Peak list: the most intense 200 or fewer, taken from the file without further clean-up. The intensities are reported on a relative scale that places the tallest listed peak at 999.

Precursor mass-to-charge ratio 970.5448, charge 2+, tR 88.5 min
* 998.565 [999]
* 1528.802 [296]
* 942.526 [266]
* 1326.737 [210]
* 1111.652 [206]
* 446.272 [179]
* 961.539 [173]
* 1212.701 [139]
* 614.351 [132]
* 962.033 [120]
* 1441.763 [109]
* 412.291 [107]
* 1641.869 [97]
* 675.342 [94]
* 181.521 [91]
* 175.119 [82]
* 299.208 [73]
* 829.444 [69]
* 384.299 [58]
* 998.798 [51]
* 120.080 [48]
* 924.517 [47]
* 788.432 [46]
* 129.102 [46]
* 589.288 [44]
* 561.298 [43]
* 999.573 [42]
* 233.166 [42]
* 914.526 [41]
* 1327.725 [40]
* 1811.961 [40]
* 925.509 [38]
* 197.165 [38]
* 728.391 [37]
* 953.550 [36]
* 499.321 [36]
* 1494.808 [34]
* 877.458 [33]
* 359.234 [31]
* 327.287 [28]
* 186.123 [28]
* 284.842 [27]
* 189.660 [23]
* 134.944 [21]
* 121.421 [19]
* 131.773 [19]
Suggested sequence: KGLLSDNTLPLLNDSALR (confidence 99%)
PTMs: none
Precursor error: +0.6 ppm
Bonds covered: 15 of 17
From protein: SAM domain-containing protein (KIW84_052208, A0A9D4WM32)
Location: 220-237
Protein's organism: Pisum sativum
Measured neutral mass: 1939.075 Da
Order not fixed by the main ion series: P10-L11, A16-L17
Peak assignments: y1 at 175.119 | b2 at 186.123 | b3 at 299.208 | y3 at 359.234 | a4 at 384.299 | b4 at 412.291 | y4 at 446.272 | b5 at 499.321 | y5 at 561.298 | b6 at 614.351 | y6 at 675.342 | b7 at 728.391 | y7 at 788.432 | b8 at 829.444 | a9 at 914.526 | b9-18 at 924.517 | b9-17 at 925.509 | b9 at 942.526 | parent-18^2 at 961.539 | parent-18^2 13C at 962.033 | y9 at 998.565 | y9 13C at 999.573 | y10 at 1111.652 | y11 at 1212.701 | y12 at 1326.737 | y13 at 1441.763 | b14 at 1494.808 | y14 at 1528.802 | y15 at 1641.869 | y17 at 1811.961

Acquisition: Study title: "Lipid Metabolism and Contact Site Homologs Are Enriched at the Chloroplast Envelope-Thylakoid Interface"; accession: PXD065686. Source species: Lathyrus oleraceus. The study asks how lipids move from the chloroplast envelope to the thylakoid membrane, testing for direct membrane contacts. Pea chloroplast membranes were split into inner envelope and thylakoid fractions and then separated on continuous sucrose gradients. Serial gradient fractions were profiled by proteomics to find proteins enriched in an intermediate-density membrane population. Recorded for this sample: material: chloroplast membrane fraction; extract: sucrose gradient membrane fraction, in-gel tryptic digest. Protease used: trypsin. Mass spectrometer used: Orbitrap Eclipse.